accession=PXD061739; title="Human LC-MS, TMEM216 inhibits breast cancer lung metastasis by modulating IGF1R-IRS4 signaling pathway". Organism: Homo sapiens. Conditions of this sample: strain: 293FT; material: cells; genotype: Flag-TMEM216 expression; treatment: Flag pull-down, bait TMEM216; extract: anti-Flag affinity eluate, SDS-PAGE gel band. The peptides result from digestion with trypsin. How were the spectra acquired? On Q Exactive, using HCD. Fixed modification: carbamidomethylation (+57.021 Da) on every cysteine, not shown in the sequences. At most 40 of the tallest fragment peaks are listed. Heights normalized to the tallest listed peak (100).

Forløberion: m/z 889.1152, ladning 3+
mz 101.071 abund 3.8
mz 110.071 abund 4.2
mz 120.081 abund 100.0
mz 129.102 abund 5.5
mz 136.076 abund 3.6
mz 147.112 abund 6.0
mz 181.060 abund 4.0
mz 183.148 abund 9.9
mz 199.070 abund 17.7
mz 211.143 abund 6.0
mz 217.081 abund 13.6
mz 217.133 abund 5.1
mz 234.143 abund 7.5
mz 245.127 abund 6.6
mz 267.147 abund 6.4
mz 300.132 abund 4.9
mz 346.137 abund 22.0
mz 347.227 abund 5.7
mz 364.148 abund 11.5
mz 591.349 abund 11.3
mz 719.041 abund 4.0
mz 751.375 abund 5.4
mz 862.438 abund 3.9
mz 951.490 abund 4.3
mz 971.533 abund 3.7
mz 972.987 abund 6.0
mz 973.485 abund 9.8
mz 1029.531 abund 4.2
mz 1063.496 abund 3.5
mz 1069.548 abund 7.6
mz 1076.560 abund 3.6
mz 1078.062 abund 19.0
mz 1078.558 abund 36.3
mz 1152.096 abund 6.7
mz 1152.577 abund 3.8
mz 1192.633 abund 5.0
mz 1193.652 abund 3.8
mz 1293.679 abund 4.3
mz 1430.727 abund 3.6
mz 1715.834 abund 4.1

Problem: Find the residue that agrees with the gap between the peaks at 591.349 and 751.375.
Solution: Taking the difference yields 160.026, in agreement with cysteine (C) with carbamidomethylation, residue mass 160.031.

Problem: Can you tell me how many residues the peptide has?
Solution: Residues: 23.

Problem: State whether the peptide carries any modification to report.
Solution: No modification to report.

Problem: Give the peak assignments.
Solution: y1+ at 147.112, y2+ at 234.143, y3+ at 347.227, y5+ at 591.349, y6+ at 751.375, y8+ at 951.490, y10+ at 1192.633, y11+ at 1293.679, y12+ at 1430.727, y17++ at 972.987, y18++ at 1029.531, y19++ at 1078.062, b2+ at 217.081, b3+ at 364.148, y1-H2O+ at 129.102, y19-NH3++ at 1069.548, b2-H2O+ at 199.070, b3-H2O+ at 346.137, int. PL-CO at 183.148, int. PL at 211.143, int. FP-CO at 217.133, int. FP at 245.127, imm. Q at 101.071, imm. H at 110.071, imm. F at 120.081, y17++ iso1 at 973.485, y19++ iso1 at 1078.558

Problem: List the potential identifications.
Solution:
#1 ESFFPLTEGNLHTIQSLCPFLSK 0.99

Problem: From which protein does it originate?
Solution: E3 ubiquitin-protein ligase listerin (LTN1, O94822), residues 1114 to 1136.

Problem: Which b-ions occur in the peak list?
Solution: b2 and b3.

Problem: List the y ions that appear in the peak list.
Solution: y1, y2, y3, y5, y6, y8, y10, y11, y12, y17, y18 and y19.